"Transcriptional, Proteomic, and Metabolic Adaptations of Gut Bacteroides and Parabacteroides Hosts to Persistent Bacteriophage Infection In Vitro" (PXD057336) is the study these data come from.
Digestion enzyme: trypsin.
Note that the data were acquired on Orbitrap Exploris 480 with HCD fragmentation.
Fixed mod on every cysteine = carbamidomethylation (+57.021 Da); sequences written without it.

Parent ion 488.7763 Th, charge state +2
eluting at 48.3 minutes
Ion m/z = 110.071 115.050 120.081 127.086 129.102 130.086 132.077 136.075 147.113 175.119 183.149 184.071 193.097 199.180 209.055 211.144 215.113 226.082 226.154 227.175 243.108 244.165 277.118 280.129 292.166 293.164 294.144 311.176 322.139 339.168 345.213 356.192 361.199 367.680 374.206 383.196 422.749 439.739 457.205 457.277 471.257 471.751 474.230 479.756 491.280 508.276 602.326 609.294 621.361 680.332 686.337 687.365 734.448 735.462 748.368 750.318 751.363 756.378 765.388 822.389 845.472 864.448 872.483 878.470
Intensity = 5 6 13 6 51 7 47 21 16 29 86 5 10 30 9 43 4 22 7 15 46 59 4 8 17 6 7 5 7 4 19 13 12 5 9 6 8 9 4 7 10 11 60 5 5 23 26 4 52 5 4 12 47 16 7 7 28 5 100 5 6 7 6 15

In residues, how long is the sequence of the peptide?
Length: 8 residues.

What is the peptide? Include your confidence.
1. NQIIYTPK 99%

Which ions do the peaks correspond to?
129.102: y1-H2O
130.086: y1-NH3
136.075: imm Y
147.113: y1
215.113: a2
226.082: b2-NH3
226.154: y2-H2O
243.108: b2
244.165: y2
339.168: b3-NH3
345.213: y3
356.192: b3
422.749: y7-H2O 2+
508.276: y4
621.361: y5
734.448: y6
845.472: y7-NH3
Likely interfering peptide: ILAASM[Oxidation]VEK [z=2] - b2 227.175, y5 609.294, y6 680.332, y7 751.363, y8 864.448